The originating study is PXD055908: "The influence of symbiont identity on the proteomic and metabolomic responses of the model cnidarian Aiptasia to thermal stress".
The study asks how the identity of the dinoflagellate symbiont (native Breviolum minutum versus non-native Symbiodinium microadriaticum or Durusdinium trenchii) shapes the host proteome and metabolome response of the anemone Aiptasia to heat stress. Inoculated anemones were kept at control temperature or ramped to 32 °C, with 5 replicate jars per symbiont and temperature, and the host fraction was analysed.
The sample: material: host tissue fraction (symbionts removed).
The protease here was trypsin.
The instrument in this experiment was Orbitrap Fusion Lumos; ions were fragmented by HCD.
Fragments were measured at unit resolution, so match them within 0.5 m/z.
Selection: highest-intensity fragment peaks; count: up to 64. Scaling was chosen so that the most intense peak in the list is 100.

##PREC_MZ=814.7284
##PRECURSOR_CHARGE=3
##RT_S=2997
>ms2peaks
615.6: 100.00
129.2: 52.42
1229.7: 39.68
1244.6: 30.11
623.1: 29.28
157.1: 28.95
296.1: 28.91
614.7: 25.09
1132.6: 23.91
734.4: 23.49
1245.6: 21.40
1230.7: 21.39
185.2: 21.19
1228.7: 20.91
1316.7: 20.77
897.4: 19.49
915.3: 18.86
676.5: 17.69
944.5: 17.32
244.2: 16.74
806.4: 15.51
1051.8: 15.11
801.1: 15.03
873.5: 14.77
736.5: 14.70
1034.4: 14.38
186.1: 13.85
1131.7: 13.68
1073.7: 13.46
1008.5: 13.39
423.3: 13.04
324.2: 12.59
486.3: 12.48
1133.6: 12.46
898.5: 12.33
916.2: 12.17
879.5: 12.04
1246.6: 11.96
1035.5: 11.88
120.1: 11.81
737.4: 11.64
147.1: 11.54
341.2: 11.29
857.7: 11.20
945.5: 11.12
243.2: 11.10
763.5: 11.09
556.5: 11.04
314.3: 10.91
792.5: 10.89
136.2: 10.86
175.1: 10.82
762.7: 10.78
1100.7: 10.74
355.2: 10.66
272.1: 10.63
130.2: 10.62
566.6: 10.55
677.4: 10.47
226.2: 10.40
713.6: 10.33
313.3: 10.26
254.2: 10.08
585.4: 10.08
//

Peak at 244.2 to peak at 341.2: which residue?
The interval measures 97.0 and matches proline (P), residue mass 97.1.

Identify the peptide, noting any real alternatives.
GVSPSSVDIEGGIPLHYAAC(+57.02)NGNK
Assignment confidence: very high, 99%

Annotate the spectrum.
a2 or y1-H2O (129.2) | y11 (1244.6) | b2 (157.1) | y7 (734.4) | y11 13C (1245.6) | y8 (897.4) | y17++ (915.3) | b3 (244.2) | y20++ (1051.8) | y15++ (801.1) | y14++ (736.5) | y9 (1034.4) | y8 13C (898.5) | y9 13C (1035.5) | y1 (147.1) | b4 (341.2) | y16++ (857.7) | y2-H2O (243.2) | imm(Y) (136.2) | b3-H2O (226.2) | a4 (313.3)